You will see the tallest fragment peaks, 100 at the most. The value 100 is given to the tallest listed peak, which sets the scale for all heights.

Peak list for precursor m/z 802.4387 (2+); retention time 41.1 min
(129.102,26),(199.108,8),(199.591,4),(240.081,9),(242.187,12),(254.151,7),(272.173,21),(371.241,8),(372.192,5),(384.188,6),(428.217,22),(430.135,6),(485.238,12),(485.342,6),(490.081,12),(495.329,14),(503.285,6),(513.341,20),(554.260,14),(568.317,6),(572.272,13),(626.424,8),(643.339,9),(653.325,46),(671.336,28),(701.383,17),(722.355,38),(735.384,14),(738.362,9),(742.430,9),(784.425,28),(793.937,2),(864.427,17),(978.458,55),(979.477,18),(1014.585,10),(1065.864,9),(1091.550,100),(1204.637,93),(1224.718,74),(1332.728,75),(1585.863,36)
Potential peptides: {"GTIKLLNENSYVPR": "good, 90%"}
PTMs: none
Error: -6.3 ppm
Share of listed intensity explained: 48%
Bonds covered: 7 of 13
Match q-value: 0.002
From protein: Transferrin receptor protein 1 (TFRC, P02786)
Measured neutral mass: 1602.863 Da
Residues whose order the peaks leave open: G1-K4, N9-Y11, P13-R14
Peaks accounted for: 242.187 is int. IK, 254.151 is b3-H2O, 272.173 is y2, 371.241 is y3, 495.329 is b5-H2O, 513.341 is b5, 626.424 is b6, 735.384 is y6, 793.937 is parent-NH3^2+, 864.427 is y7, 978.458 is y8, 1091.550 is y9, 1204.637 is y10, 1332.728 is b12

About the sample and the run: Species: Homo sapiens. Sample conditions: strain: C1R.B*07:02; material: B-lymphoblastoid cells; genotype: transfected with HLA-B*07:02; treatment: uninfected; extract: HLA class I peptides immunopurified with W6/32 antibody; fraction: pool 9. Protease: none. The mass spectrometer used for acquisition was Q Exactive.